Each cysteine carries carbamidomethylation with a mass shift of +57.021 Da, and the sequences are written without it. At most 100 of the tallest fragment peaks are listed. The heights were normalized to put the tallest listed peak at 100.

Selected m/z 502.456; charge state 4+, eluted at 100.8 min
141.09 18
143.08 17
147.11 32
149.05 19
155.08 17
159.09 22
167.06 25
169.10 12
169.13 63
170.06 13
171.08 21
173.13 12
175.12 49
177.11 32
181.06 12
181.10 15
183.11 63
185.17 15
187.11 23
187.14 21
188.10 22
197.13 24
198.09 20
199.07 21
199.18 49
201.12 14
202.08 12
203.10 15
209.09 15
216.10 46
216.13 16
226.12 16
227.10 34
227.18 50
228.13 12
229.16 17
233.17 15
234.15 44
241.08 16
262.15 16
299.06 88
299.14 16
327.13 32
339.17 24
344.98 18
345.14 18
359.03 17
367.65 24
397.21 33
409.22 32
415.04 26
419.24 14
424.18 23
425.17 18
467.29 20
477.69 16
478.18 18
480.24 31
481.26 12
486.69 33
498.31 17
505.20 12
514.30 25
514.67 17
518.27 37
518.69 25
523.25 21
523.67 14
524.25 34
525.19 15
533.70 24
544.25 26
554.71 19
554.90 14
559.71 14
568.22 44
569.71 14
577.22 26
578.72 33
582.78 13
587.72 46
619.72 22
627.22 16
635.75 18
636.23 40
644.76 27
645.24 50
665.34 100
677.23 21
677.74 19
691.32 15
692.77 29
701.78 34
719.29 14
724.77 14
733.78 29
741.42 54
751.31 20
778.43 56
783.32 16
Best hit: NTEPVLDSDGSYFM[Oxidation]YSK, carrying a calcium ion in place of two protons (+37.947 Da) at an undetermined site (90%)
Precursor neutral mass: 2005.795 Da
Assigned peaks: [(216.10, "b2"), (587.72, "y10-CH4SO²⁺"), (234.15, "y2"), (701.78, "y12-CH4SO²⁺"), (397.21, "y3"), (147.11, "y1"), (327.13, "b3-H2O"), (480.24, "y4-CH4SO"), (733.78, "y12²⁺"), (544.25, "y4"), (424.18, "b4-H2O"), (188.10, "a2"), (619.72, "y10²⁺"), (677.23, "y11²⁺"), (199.07, "b2-NH3"), (523.25, "b5-H2O"), (751.31, "y13-CH4SO²⁺"), (198.09, "b2-H2O"), (345.14, "b3"), (425.17, "b4-NH3"), (783.32, "y13²⁺"), (216.13, "y2-H2O"), (691.32, "y5"), (724.77, "y12-H2O²⁺")]

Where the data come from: Digestion enzyme: trypsin. MS instrument: Q Exactive HF | fragmentation: HCD.